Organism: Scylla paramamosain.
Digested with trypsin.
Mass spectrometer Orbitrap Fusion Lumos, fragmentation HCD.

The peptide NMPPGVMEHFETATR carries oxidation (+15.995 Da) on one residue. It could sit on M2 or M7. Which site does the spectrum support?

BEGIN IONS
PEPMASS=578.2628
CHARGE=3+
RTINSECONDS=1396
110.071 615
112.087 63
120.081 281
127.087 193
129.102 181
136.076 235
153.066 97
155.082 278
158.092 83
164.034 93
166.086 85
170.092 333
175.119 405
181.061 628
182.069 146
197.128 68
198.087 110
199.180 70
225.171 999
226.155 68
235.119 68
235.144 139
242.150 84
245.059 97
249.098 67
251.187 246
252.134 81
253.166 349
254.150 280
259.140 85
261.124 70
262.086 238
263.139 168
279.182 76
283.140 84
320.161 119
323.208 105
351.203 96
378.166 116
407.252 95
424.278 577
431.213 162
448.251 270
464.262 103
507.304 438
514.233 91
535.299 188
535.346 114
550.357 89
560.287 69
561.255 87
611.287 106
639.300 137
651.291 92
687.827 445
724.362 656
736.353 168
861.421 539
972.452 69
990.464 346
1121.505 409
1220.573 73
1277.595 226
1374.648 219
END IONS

It is M2, and not M7, that fits b2 at 262.086, y12++ at 687.827 and y9 at 1121.505. The peptide is NM[Oxidation]PPGVMEHFETATR, with the modification on M2.

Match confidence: 99%
Assigned peaks:
* 724.36 = y6
* 110.07 = imm(H)
* 861.42 = y7
* 687.83 = y12++
* 1121.51 = y9
* 175.12 = y1
* 990.46 = y8
* 120.08 = imm(F)
* 254.15 = internal PGV
* 155.08 = internal PG
* 448.25 = y4
* 262.09 = b2
* 1277.60 = y11
* 1374.65 = y12
* 127.09 = internal PG-CO
* 736.35 = y13++
* 431.21 = y7++
* 639.30 = y11++
* 378.17 = internal FET
* 198.09 = b2-CH4SO
* 611.29 = internal PPGVME
* 245.06 = b2-NH3
* 351.20 = internal PPGV
* 651.29 = internal PGVMEH
* 514.23 = internal PGVME
* 561.26 = y9++
* 259.14 = y2-NH3
* 158.09 = y1-NH3
* 252.13 = internal PPG
* 1220.57 = y10
* 972.45 = y8-H2O
* 112.09 = imm(R-NH3)